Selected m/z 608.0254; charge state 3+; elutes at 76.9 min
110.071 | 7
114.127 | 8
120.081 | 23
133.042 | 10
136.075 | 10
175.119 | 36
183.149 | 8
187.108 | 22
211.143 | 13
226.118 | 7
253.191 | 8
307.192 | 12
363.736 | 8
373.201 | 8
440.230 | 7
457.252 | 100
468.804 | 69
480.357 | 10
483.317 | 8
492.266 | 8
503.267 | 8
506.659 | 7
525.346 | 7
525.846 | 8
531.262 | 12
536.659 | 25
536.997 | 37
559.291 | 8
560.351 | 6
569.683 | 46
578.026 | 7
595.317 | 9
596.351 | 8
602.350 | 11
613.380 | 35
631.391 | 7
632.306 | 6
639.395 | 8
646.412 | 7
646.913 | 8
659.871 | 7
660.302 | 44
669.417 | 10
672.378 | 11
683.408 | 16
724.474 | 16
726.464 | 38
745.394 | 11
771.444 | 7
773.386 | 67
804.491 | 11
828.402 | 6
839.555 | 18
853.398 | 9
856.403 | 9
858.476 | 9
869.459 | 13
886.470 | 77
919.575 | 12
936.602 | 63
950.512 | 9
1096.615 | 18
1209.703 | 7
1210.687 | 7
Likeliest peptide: DVC[Carbamidomethyl]K[Dimethyl]ELLPLIK[Dimethyl]PQGR
Certainty: fairly confident
Alternative assignments: n/a
PTMs: carbamidomethylation on C3, dimethylation on K4 and dimethylation on K11
Chemical formula: C82H144N22O22S
Monoisotopic mass: 1821.0546 Da
Matched intensity: 84%
Bond coverage: 12 of 14
Species: Mus musculus
Peak identities:
y1 175.12
y4 457.25
y5 613.38
y5^2 307.19
y6 726.46
y6^2 363.74
y7 839.56
y8 936.60
y8^2 468.80
y9^2 525.35
y11^2 646.41
y12^2 724.47
y12^3 483.32
y13^2 804.49
y13^3 536.66
y14^3 569.68
b4 531.26
b5 660.30
b6 773.39
b7 886.47
b8^2 492.27
b9 1096.62
b10 1209.70
b11^2 683.41
y4-NH3 440.23
y5-NH3 596.35
y8-NH3 919.58
b7-NH3 869.46
a2 187.11
a4 503.27
a5 632.31
a6 745.39
a7 858.48
precursor-NH3^3 602.35
int(LP-CO) 183.15
int(LP) 211.14
int(PQ) 226.12
int(PLIK[Dimethyl]) 480.36
int(C[Carbamidomethyl]K[Dimethyl]EL) 559.29
Imm-C(cam) 133.04
y9^2+i 525.85
y13^3+i 537.00
y11^2+i 646.91

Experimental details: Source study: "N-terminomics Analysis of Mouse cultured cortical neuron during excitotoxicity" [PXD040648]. Organism of origin: Mus musculus. Conditions of this sample: strain: C57BL/6; material: primary cortical neurons (embryonic, 7 days in vitro); medium: neurobasal medium with B27; extract: N-terminal peptide enrichment (TAILS); fraction: fraction 2. Protein digestion was performed with trypsin. Peptides were fragmented with HCD and the spectra were recorded on LTQ Orbitrap.